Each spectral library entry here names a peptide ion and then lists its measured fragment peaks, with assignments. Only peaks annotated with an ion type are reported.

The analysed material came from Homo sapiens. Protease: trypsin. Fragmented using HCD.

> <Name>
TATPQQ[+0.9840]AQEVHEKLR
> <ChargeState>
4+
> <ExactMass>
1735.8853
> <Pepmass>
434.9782
ProductMz	I	annotation
101.071	1841	immonium Q
102.055	1895	immonium E
110.071	1663	immonium H
145.097	5381	a2
155.081	624	b2-H2O
171.112	558	int(TP-CO)
173.092	2627	b2
175.119	1815	y1
181.096	605	int(TP-H2O)
198.124	433	int(PQ-CO)
199.108	844	int(TP)
200.102	888	int(AQ)
226.118	2944	int(PQ)
230.113	541	int(QQ[+0.9840]-CO)
237.134	434	int(VH)
256.129	591	b3-H2O
258.108	800	int(QQ[+0.9840])
274.139	1542	b3
288.203	974	y2
309.155	440	int(TPQ-H2O)
327.165	1776	int(TPQ)
329.144	580	int(QQ[+0.9840]A)
341.703	3208	y5²⁺
353.180	648	b4-H2O
355.160	1526	int(PQQ[+0.9840])
391.237	2537	y6²⁺
416.297	1724	y3
446.753	1697	y7-H2O²⁺
455.758	3123	y7²⁺
481.242	804	b5-H2O
488.592	2491	y12³⁺
499.252	1039	b5
510.782	3730	y8-H2O²⁺
511.276	10000	y8-NH3²⁺
519.788	2651	y8²⁺
522.275	739	y13³⁺
522.610	839	y13³⁺+i
545.340	3064	y4
555.306	5513	y9²⁺
610.281	876	b6-H2O
610.822	2837	y10-H2O²⁺
619.827	2932	y10²⁺
628.292	1058	b6
674.849	430	y11-H2O²⁺
675.344	1782	y11-NH3²⁺
682.399	3706	y5
683.855	499	y11²⁺
732.378	413	y12²⁺
781.465	1583	y6
910.510	1345	y7
$$$$
Match confidence: 98%

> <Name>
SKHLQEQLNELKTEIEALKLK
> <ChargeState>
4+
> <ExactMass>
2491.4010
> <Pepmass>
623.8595
ProductMz	I	annotation
129.103	10000	y1-H2O
130.087	1455	y1-NH3
147.113	2435	y1
216.134	2187	b2
231.098	1477	int(TE)
242.150	643	int(LQ)
242.187	1635	y2-H2O
244.093	1977	int(NE)
251.152	671	int(HL)
260.197	1804	y2
335.183	782	b3-H2O
342.227	767	y6-H2O²⁺
353.188	1922	b3
357.176	1366	int(LNE)
388.292	1590	y3
417.710	2038	b7-NH3²⁺
426.222	2194	b7²⁺
466.281	1473	b4
474.253	1594	b8-NH3²⁺
482.766	2738	b8²⁺
501.377	1582	y4
539.789	1687	b9²⁺
572.414	4955	y5
586.867	649	y10²⁺
594.335	1474	b5
604.307	810	b10²⁺
619.351	2132	prec-H2O⁴⁺
619.598	3503	prec-NH3⁴⁺
643.410	2290	y11²⁺
660.854	1866	b11²⁺
698.920	1521	y12-H2O²⁺
701.459	5383	y6
723.381	1342	b6
755.942	741	y13-H2O²⁺
756.448	849	y13-NH3²⁺
759.765	1533	y19³⁺
764.948	9376	y13²⁺
814.542	2350	y7
821.500	3849	y14²⁺
831.430	869	b14-NH3²⁺
839.943	2939	b14²⁺
851.432	1655	b7
896.482	668	b15²⁺
961.010	651	b16²⁺
1044.630	2894	y9
$$$$
Match confidence: 99%

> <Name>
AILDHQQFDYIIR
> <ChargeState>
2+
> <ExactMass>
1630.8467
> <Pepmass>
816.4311
ProductMz	I	annotation
101.072	351	immonium Q
110.072	5400	immonium H
120.081	685	immonium F
136.076	1123	immonium Y
157.134	7578	a2
158.093	584	y1-NH3
175.119	7186	y1
185.129	7556	b2
199.181	1956	int(IL-CO)
225.098	972	int(DH-CO)
227.176	1053	int(IL)
253.093	2417	int(DH)
266.125	1617	int(HQ)
271.177	1128	y2-NH3
288.203	7507	y2
298.213	1004	b3
366.177	1776	int(LDH)
381.152	899	int(DHQ)
401.287	1551	y3
413.239	729	b4
494.236	855	int(LDHQ)
509.210	364	int(DHQQ)
522.304	3617	a5
532.781	566	y8-H2O²⁺
550.299	3530	b5
564.351	8743	y4
601.804	583	y9-NH3²⁺
610.315	10000	y9²⁺
658.824	672	y10-H2O²⁺
659.318	1240	y10-NH3²⁺
667.828	3481	y10²⁺
678.358	3084	b6
679.375	2635	y5
715.365	1170	y11-H2O²⁺
715.863	1928	y11-NH3²⁺
724.371	6413	y11²⁺
780.912	937	y12²⁺
781.415	1176	y12²⁺+i
806.418	1357	b7
807.427	2756	prec-H2O²⁺
807.923	4570	prec-NH3²⁺
826.446	4295	y6
936.497	552	y7-H2O
937.484	874	y7-NH3
953.486	462	b8
954.505	7980	y7
1051.492	426	b9-NH3
1064.553	939	y8-H2O
1065.542	1952	y8-NH3
1068.513	2075	b9
1082.564	8356	y8
1219.624	3487	y9
1231.576	812	b10
1334.651	3421	y10
1344.663	825	b11
1447.737	1377	y11
$$$$
Match confidence: 99%